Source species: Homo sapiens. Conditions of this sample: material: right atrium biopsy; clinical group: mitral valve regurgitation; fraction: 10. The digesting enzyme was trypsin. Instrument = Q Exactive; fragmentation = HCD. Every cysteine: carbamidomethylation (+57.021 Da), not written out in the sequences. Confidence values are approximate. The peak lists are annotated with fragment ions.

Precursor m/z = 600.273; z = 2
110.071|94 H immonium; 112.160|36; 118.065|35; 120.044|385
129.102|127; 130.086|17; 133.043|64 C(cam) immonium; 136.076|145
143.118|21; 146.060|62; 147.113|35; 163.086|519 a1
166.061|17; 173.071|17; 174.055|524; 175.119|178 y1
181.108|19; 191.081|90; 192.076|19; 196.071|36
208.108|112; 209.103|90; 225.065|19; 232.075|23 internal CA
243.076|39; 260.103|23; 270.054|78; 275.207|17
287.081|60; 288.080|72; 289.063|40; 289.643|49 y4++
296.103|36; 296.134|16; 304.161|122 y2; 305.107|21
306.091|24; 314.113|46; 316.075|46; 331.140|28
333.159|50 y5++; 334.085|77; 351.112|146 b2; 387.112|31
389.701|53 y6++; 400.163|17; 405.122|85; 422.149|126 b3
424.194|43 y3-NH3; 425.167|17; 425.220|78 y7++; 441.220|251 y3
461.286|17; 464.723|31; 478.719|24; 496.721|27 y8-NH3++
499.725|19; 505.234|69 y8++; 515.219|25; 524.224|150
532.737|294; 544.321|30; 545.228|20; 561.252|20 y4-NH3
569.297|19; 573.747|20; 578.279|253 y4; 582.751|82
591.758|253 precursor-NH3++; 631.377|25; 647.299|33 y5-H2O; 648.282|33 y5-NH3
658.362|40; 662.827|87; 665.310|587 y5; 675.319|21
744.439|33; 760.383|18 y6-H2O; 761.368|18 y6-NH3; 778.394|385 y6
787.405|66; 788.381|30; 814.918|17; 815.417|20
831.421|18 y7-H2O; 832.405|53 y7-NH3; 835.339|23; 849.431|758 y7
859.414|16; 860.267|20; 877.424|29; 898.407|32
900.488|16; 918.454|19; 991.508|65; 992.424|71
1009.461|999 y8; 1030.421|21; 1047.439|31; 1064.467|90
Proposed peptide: W(+3.99)CALSHHER
Assignment confidence: very likely, 90%
PTMs: oxidation to kynurenine on W1; Theoretical neutral mass: 1198.5302 Da; Share of listed intensity explained: 57%; Bonds covered: 8 of 8; Order not fixed by the main ion series: none